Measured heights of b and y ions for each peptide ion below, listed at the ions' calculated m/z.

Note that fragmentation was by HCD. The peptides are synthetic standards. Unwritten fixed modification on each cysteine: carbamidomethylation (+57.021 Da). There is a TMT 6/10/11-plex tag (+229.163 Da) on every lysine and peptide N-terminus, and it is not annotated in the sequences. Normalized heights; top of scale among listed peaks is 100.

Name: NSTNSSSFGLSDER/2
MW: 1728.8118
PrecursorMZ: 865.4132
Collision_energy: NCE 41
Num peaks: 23
175.119 49 y1
304.162 100 y2
344.213 22 b1
419.188 3 y3
431.245 13 b2
506.221 3 y4
532.293 8 b3
619.305 2 y5
646.336 14 b4
676.326 6 y6
733.368 9 b5
820.400 8 b6
823.394 3 y7
907.432 10 b7
910.427 4 y8
997.458 3 y9
1054.500 4 b8
1084.491 3 y10
1111.522 7 b9
1198.533 2 y11
1299.581 2 y12
1386.613 2 y13
1426.665 1 b12

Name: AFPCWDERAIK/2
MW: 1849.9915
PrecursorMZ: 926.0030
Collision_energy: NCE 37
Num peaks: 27
301.207 79 b1
376.276 26 y1
423.274 16 y5^2
448.276 69 b2
489.360 7 y2
545.328 2 b3
560.397 16 y3
573.827 1 y7^2
646.308 10 b8^2
681.827 6 b9^2
702.369 26 y9^2
705.359 7 b4
716.498 20 y4
738.369 4 b10^2
775.903 25 y10^2
845.541 100 y5
891.438 5 b5
960.568 7 y6
1006.465 49 b6
1135.508 7 b7
1146.647 6 y7
1291.609 6 b8
1306.677 7 y8
1362.646 2 b9
1403.730 86 y9
1475.730 4 b10
1550.799 25 y10

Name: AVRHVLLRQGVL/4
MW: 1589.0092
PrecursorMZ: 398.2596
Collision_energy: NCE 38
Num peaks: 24
132.102 74 y1
231.170 2 y2
231.817 3 b4^3
278.692 42 b3^2
301.207 12 b1
302.534 1 b6^3
347.222 37 b4^2
392.263 79 b8^3
396.756 41 b5^2
400.276 13 b2
434.949 41 b9^3
453.298 55 b6^2
453.956 100 b10^3
486.979 2 b11^3
509.840 35 b7^2
556.377 17 b3
572.352 5 y5
587.890 26 b8^2
651.920 2 b9^2
680.430 12 b10^2
685.436 6 y6
693.436 1 b4
792.504 1 b5
905.588 1 b6

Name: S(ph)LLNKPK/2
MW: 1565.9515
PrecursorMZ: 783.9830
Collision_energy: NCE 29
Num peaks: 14
376.276 19 y1
397.169 18 b1
472.818 7 y4^2
473.328 100 y2
529.360 7 y5^2
547.822 7 b5^2
585.902 34 y6^2
623.337 13 b3
737.380 8 b4
830.586 17 y3
944.629 24 y4
1057.713 14 y5
1094.638 10 b5
1170.797 13 y6

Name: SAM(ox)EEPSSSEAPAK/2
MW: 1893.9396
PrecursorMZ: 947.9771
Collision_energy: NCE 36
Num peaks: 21
317.202 19 b1
376.276 34 y1
388.239 22 b2
447.313 3 y2
535.275 5 b3
544.366 100 y3
551.801 2 y9^2
615.403 45 y4
664.317 11 b4
744.445 13 y5
793.360 32 b5
831.477 15 y6
918.509 14 y7
1005.541 5 y8
1064.477 2 b8
1102.594 79 y9
1231.637 13 y10
1280.551 9 b10
1351.589 11 b11
1360.679 11 y11
1519.678 2 b13